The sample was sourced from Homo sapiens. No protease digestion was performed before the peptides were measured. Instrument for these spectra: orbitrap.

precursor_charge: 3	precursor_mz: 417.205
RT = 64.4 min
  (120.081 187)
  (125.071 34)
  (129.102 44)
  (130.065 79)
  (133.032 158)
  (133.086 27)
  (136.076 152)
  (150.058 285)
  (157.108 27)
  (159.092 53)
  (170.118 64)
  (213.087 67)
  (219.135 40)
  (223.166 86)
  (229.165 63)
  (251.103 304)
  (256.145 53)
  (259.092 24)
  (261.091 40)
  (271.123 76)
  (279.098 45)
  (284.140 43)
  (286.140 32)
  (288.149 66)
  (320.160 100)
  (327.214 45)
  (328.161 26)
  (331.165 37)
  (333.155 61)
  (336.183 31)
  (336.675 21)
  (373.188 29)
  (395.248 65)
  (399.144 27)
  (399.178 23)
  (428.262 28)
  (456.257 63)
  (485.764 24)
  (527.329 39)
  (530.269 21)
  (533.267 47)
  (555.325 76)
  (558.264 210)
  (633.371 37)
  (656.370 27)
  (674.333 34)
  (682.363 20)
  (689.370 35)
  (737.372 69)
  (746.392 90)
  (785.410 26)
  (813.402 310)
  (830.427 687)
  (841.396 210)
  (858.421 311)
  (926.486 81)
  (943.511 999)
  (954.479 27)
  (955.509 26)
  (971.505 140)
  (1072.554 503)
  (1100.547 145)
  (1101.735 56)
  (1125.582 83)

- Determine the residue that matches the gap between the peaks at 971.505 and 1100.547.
  Here the gap is 129.042, a match for glutamate (E) with its residue mass of 129.043.

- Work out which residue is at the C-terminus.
  The residue is methionine (M).

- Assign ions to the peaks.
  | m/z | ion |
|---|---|
| 150.058 | y1 +M |
| 279.098 | y2 +E |
| 288.149 | b2 +MR |
| 336.675 | b5++ +MRP |
| 858.421 | b6 +W |
| 971.505 | b7 +L |
| 1100.547 | b8 +E |
| 261.091 | y2-H2O |
| 813.402 | y6-H2O |
| 271.123 | b2-NH3 |
| 558.264 | b4-NH3 |
| 328.161 | b5-NH3++ |
| 841.396 | b6-NH3 |
| 954.479 | b7-NH3 |
| 830.427 | a6 |
| 943.511 | a7 |
| 1072.554 | a8 |
| 159.092 | immonium W |

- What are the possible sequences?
  - MRMRPWLEM 0.99

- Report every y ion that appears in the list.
  y1 and y2.

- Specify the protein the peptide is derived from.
  Interferon regulatory factor 1 (IRF1, P10914), residues 6 to 14.